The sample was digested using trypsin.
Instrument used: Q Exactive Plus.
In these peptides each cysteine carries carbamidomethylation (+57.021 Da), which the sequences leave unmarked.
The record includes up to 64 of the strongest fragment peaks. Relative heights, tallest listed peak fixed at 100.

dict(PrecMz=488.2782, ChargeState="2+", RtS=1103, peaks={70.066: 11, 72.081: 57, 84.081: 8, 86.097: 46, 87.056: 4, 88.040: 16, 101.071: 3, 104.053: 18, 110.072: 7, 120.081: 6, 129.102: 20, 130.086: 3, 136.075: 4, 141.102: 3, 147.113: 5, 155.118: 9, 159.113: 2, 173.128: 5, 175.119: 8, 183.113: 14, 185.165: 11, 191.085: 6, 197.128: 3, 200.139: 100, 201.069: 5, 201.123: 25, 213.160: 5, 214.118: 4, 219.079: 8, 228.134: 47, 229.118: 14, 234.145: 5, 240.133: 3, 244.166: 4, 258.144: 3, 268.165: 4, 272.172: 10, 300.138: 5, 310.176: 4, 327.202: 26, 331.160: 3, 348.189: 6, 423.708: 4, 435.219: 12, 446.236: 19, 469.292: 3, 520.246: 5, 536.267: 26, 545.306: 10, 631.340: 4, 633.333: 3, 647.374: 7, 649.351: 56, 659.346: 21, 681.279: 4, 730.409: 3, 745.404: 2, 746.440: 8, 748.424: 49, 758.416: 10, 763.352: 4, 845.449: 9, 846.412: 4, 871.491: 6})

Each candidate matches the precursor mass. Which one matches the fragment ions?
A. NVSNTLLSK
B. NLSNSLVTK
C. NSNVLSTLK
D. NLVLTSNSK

D, i.e. NLVLTSNSK.

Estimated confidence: firm, 99%
Ion assignments:
m/z 72.081: imm. V
m/z 84.081: imm. K-NH3
m/z 86.097: imm. L/I
m/z 87.056: a1
m/z 129.102: y1-H2O
m/z 130.086: y1-NH3
m/z 147.113: y1
m/z 185.165: int(LV-CO)
m/z 200.139: a2
m/z 213.160: int(LV)
m/z 228.134: b2
m/z 234.145: y2
m/z 310.176: b3-NH3
m/z 327.202: b3
m/z 331.160: y3-NH3
m/z 348.189: y3
m/z 435.219: y4
m/z 536.267: y5
m/z 631.340: y6-H2O
m/z 649.351: y6
m/z 730.409: y7-H2O
m/z 748.424: y7